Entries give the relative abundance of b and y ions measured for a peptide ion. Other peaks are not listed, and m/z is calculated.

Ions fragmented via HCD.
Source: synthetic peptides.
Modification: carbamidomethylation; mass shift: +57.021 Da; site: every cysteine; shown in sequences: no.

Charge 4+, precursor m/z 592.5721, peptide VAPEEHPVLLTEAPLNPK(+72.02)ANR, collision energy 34
```text
[171.113,15] "b2"
[175.119,6] "y1"
[268.166,1] "b3"
[280.661,1] "y4++"
[289.162,4] "y2"
[329.188,41] "y5++"
[360.199,15] "y3"
[380.685,1] "b7++"
[386.209,4] "y6++"
[397.208,1] "b4"
[486.761,2] "b9++"
[491.277,8] "y8++"
[526.251,1] "b5"
[526.796,1] "y9++"
[543.303,1] "b10++"
[560.315,10] "y4"
[593.827,1] "b11++"
[657.368,100] "y5"
[663.310,3] "b6"
[693.867,1] "b13++"
[742.393,1] "b14++"
[760.362,2] "b7"
[771.411,39] "y6"
[859.431,2] "b8"
[884.495,10] "y7"
[921.515,1] "y16++"
[972.515,5] "b9"
[981.548,21] "y8"
[1050.558,1] "y18++"
[1052.585,2] "y9"
[1085.599,7] "b10"
[1181.627,1] "y10"
[1186.647,2] "b11"
[1282.675,1] "y11"
[1315.689,3] "b12"
[1386.726,5] "b13"
```

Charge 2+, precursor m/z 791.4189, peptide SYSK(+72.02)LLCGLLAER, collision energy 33
```text
[175.119,63] "y1"
[251.103,57] "b2"
[304.162,23] "y2"
[338.135,13] "b3"
[375.199,53] "y3"
[488.283,41] "y4"
[538.251,12] "b4"
[601.367,12] "y5"
[651.335,15] "b5"
[658.388,100] "y6"
```

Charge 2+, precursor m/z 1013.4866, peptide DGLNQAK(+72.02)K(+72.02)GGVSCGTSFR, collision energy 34
```text
[173.056,22] "b2"
[175.119,83] "y1"
[286.140,37] "b3"
[322.187,27] "y2"
[400.183,41] "b4"
[409.219,28] "y3"
[528.241,31] "b5"
[567.289,48] "y5"
[599.278,35] "b6"
[799.394,22] "b7"
[970.441,41] "y9"
[1027.463,100] "y10"
```

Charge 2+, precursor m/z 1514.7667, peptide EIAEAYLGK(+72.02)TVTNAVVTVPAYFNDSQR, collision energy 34
```text
[175.119,6] "y1"
[243.134,1] "b2"
[303.178,1] "y2"
[314.171,2] "b3"
[390.210,15] "y3"
[443.214,1] "b4"
[505.237,3] "y4"
[514.251,4] "b5"
[619.279,3] "y5"
[677.314,7] "b6"
[766.348,6] "y6"
[790.398,3] "b7"
[847.420,4] "b8"
[929.411,4] "y7"
[1000.448,2] "y8"
[1047.536,3] "b9"
[1097.501,100] "y9"
[1196.569,11] "y10"
[1297.617,21] "y11"
[1396.686,19] "y12"
[1495.754,7] "y13"
[1533.780,3] "b14"
[1566.791,4] "y14"
[1680.834,4] "y15"
[1781.882,8] "y16"
[1880.950,2] "y17"
[1981.998,2] "y18"
```

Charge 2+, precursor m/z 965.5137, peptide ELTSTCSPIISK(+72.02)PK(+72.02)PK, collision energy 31
```text
[147.113,8] "y1"
[243.134,38] "b2"
[244.166,37] "y2"
[344.182,18] "b3"
[431.214,7] "b4"
[444.282,7] "y3"
[532.261,5] "b5"
[541.334,100] "y4"
[576.355,5] "y9++"
[619.871,2] "y10++"
[692.292,1] "b6"
[741.451,17] "y5"
[828.483,51] "y6"
[876.377,3] "b8"
[941.567,23] "y7"
[989.461,1] "b9"
[1054.651,5] "y8"
[1102.545,1] "b10"
[1151.703,85] "y9"
[1238.735,36] "y10"
[1486.746,1] "b13"
```

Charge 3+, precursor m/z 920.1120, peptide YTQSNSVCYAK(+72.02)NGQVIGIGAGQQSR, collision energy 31
```text
[175.119,63] "y1"
[262.151,8] "y2"
[265.118,4] "b2"
[393.177,6] "b3"
[437.230,7] "y9++"
[480.209,2] "b4"
[493.773,4] "y10++"
[518.268,5] "y4"
[575.290,38] "y5"
[594.252,2] "b5"
[646.327,24] "y6"
[703.348,100] "y7"
[744.825,1] "b12++"
[780.352,5] "b7"
[816.432,28] "y8"
[873.454,61] "y9"
[986.538,66] "y10"
[989.992,3] "y18++"
[1057.005,4] "b19++"
[1085.606,11] "y11"
[1140.063,3] "y21++"
[1213.665,5] "y12"
[1270.686,5] "y13"
[1298.133,4] "y24++"
[1374.599,1] "b11"
[1584.845,1] "y15"
```

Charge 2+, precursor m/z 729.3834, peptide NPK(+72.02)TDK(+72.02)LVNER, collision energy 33
```text
[175.119,33] "y1"
[212.103,4] "b2"
[304.162,5] "y2"
[412.219,16] "b3"
[418.204,27] "y3"
[513.267,2] "b4"
[517.273,20] "y4"
[623.836,5] "y9++"
[630.357,28] "y5"
[672.362,50] "y10++"
[830.473,32] "y6"
[941.494,3] "b7"
[945.500,41] "y7"
[1046.548,100] "y8"
[1246.664,23] "y9"
[1343.717,2] "y10"
```